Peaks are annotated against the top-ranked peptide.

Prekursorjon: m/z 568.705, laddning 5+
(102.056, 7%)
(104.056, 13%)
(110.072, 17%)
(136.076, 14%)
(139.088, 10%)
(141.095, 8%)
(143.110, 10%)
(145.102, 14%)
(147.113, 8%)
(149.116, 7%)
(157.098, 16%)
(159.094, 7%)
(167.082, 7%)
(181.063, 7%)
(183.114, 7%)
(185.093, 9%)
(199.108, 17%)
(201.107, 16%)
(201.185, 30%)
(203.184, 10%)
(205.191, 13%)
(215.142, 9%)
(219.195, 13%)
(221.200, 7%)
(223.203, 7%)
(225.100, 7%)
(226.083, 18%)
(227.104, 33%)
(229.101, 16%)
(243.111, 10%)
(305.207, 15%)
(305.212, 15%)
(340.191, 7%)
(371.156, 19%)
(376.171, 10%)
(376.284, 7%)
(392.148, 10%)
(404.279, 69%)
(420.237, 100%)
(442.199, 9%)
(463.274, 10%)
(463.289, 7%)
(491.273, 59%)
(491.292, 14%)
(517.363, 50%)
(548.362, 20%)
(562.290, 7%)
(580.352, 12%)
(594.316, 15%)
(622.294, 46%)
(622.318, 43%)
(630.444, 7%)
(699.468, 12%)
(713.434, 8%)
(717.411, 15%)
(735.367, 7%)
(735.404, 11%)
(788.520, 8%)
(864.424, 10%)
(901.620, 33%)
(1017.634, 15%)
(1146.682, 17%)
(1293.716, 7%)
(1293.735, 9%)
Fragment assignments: 548.362 y2 +PK(itraq8), 1017.634 y6, 1146.682 y7 +E, 1293.735 y8 +F, 420.237 b1 +(itraq8)-D, 491.273 b2 +A, 622.318 b3 +M, 735.404 b4 +L, 463.289 a2, 594.316 a3, 102.056 immonium E, 305.212 cleaved tag
Top candidate: (itraq8)-DAMLENQTPELFEDVVRPK(itraq8)
Confidence: probable, 90%
Alternatives: -
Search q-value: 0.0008
Protein's organism: Felis catus
Neutral mass: 2838.489 Da
Order taken from the database: E5-L11, D14-R17, P18-K19

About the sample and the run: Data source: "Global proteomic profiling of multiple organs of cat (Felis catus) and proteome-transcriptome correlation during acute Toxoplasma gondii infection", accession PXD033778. Sample origin: Felis catus. Recorded for this sample: time: 7 days post-infection. The protein sample was treated with trypsin for digestion. The measurements were made on TripleTOF 5600.